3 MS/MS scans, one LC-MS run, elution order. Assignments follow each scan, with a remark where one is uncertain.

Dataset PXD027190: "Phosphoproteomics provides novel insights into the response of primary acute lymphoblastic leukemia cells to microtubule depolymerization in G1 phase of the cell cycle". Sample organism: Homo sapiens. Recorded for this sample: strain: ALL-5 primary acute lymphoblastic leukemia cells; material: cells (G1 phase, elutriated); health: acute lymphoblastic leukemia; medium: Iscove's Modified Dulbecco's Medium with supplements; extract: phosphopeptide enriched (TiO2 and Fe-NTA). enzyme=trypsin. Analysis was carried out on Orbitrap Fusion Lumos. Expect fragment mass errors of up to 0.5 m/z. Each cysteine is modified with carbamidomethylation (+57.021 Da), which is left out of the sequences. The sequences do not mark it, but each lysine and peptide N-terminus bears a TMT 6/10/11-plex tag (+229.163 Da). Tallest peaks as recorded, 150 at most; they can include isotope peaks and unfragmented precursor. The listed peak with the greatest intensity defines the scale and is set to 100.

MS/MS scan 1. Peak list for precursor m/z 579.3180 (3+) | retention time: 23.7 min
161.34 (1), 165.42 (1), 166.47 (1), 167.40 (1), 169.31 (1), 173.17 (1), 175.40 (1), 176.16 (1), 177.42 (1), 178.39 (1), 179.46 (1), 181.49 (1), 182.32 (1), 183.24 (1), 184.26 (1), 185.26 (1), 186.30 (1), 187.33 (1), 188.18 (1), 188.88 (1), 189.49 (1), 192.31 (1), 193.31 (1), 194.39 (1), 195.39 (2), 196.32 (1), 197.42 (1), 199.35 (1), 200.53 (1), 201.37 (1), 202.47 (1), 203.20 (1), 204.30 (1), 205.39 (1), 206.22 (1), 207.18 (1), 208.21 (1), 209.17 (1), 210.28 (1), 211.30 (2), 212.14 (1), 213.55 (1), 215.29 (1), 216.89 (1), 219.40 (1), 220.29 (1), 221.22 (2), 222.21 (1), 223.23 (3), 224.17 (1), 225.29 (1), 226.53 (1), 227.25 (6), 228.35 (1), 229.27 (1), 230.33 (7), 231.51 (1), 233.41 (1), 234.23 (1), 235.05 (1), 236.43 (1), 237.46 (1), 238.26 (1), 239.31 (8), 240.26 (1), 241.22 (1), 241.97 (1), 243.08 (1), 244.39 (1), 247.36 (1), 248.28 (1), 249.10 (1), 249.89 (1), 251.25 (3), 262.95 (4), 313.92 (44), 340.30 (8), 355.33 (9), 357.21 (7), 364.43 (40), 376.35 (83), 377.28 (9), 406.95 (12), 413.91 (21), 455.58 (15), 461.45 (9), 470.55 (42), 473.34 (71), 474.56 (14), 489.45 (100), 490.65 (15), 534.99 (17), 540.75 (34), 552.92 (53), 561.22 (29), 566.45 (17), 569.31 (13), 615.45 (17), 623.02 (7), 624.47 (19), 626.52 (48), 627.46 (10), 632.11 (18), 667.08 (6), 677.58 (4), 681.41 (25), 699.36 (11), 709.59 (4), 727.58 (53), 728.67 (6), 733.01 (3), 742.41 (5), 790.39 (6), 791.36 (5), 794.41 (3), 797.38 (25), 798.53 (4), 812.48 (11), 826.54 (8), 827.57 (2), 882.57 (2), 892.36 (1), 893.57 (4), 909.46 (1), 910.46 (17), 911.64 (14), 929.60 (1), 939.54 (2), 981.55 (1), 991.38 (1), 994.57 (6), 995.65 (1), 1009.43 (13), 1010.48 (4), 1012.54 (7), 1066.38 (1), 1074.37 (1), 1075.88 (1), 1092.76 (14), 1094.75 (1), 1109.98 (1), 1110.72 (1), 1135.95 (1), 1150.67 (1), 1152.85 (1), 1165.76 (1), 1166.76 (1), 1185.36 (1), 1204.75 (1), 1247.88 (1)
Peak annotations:
313.92 y3²⁺ or y6³⁺
364.43 y4²⁺
376.35 y1
377.28 y1 13C
406.95 b6-H3PO4²⁺
413.91 y5²⁺
461.45 y6-H2O²⁺
470.55 y6²⁺
473.34 b3-H3PO4
489.45 y2
534.99 y7²⁺
615.45 b9-H2O²⁺
624.47 b9²⁺
626.52 y3
627.46 y3 13C
632.11 b10-H3PO4²⁺
667.08 y9²⁺
699.36 b5-H3PO4
709.59 y4-H2O
727.58 y4
728.67 y4 13C
797.38 b5
798.53 b5 13C
812.48 b6-H3PO4
826.54 y5
827.57 y5 13C
910.46 b6
1009.43 b7
1010.48 b7 13C
1012.54 b8-H3PO4
Plausible peptides: {"SSS(+79.97)PELVTHLK": "65%", "SS(+79.97)SPELVTHLK": "15%", "S(+79.97)SSPELVTHLK": "15%"}
The peaks do not settle the modification site.
From protein: Rho GTPase-activating protein 1 (ARHGAP1, Q07960); Taxon: Homo sapiens

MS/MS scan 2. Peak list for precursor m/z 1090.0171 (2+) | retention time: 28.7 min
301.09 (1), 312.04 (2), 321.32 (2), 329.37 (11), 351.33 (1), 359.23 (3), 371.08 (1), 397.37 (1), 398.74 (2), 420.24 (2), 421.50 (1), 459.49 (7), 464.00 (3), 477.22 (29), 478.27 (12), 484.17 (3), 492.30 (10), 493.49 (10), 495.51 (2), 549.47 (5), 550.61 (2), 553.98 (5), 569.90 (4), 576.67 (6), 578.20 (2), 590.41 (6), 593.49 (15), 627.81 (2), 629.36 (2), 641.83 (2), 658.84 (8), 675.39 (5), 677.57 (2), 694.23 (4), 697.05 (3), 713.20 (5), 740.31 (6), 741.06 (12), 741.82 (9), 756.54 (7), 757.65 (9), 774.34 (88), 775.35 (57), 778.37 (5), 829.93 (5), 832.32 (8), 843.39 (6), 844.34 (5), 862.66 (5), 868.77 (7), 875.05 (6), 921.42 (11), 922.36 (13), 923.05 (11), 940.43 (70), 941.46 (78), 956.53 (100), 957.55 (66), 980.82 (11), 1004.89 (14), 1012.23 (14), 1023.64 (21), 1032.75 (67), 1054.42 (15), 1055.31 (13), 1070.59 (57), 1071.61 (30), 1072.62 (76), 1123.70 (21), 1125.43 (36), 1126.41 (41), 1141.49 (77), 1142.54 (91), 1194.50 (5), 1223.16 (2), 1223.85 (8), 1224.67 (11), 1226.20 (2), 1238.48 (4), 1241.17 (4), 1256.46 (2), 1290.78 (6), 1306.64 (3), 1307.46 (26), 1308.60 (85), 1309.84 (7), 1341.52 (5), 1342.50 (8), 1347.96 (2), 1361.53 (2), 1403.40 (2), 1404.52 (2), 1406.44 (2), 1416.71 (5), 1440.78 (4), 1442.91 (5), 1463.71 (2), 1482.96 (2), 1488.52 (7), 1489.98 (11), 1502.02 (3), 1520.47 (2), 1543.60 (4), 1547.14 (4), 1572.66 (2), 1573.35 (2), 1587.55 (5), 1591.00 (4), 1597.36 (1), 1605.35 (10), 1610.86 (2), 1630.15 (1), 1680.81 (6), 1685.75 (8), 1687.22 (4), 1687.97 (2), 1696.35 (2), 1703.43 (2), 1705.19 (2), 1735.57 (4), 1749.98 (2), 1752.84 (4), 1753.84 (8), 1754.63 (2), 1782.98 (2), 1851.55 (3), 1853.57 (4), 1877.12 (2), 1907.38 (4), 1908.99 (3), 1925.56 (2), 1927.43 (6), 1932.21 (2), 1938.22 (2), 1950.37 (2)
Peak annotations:
329.37 b1
420.24 y4
477.22 y5
478.27 y5 13C
492.30 b2
590.41 y6
593.49 b3
677.57 y7
740.31 b4
756.54 y8-H2O
774.34 y8
775.35 y8 13C
843.39 y9-H3PO4
940.43 y10-H3PO4
941.46 y9
956.53 b6
957.55 b6 13C
1070.59 b7
1071.61 b7 13C
1123.70 b8-H2O
1125.43 y12-H3PO4
1141.49 b8
1238.48 b9
1307.46 b10-H3PO4
1685.75 b13-NH3
1752.84 y17-H3PO4
Plausible peptides: {"VYTFTDNAPS(+79.97)PSIGSASR": "98%"}
Mods: phosphorylation on S10; Error: -0.0 ppm; From protein: Zinc finger protein 608 (ZNF608, Q9ULD9); Taxon: Homo sapiens; Order not shown by the fragments: T5-D6, S15-R18

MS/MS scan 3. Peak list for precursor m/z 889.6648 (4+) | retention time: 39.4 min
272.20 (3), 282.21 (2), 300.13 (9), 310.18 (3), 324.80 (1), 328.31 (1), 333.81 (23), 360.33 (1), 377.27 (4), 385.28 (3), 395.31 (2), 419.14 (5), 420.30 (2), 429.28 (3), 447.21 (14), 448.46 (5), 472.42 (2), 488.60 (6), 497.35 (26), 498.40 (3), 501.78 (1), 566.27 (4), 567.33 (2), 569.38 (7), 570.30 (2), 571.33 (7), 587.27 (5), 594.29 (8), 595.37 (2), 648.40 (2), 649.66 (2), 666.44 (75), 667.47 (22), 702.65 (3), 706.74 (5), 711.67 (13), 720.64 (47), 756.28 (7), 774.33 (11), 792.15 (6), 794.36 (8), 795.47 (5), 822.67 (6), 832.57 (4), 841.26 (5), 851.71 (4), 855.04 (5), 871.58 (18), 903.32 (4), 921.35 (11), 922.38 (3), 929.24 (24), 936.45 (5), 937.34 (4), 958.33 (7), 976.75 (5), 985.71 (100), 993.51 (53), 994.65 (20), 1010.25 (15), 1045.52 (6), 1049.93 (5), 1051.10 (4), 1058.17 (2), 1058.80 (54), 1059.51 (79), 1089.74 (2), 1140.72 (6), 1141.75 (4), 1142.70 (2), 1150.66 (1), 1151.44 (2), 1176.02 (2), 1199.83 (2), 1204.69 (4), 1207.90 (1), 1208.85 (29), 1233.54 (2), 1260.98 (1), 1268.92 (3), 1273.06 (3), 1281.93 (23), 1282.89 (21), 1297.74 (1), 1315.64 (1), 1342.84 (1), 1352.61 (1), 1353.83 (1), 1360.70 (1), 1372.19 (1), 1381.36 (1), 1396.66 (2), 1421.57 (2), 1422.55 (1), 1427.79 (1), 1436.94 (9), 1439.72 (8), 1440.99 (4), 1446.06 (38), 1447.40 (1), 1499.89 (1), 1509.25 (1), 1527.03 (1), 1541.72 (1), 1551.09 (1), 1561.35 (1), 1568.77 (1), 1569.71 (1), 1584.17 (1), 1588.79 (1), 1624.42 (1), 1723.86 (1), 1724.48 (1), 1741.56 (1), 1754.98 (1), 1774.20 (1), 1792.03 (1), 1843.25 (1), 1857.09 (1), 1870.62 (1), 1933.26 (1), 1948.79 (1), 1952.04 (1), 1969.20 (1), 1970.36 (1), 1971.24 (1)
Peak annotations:
272.20 y2
333.81 y6²⁺
385.28 y3
497.35 y9²⁺
569.38 y5
570.30 y5 13C
587.27 b1
648.40 y6-H2O
666.44 y6
667.47 y6 13C
711.67 y13-H2O²⁺ or y13-NH3²⁺
720.64 y13²⁺
794.36 y14²⁺
822.67 b10-H3PO4²⁺
871.58 b10²⁺
929.24 b11²⁺
936.45 b12-H3PO4²⁺
985.71 b12²⁺
993.51 y9
994.65 y9 13C
1010.25 b13-H3PO4²⁺
1058.80 b14-H3PO4²⁺ or b13²⁺
1140.72 y10
1141.75 y10 13C
1208.85 b16²⁺
1273.06 b17-H2O²⁺
1281.93 b18-H3PO4²⁺ or b17²⁺
1436.94 b20-H2O²⁺
1439.72 y13
1446.06 b20²⁺
Plausible peptides: {"KTS(+79.97)FDQDS(+79.97)DVDIFPSDFPTEPPSLPR": "75%", "KT(+79.97)SFDQDS(+79.97)DVDIFPSDFPTEPPSLPR": "20%"}
The peaks do not settle the modification site.
From protein: DNA topoisomerase 2-beta (TOP2B, Q02880); Taxon: Homo sapiens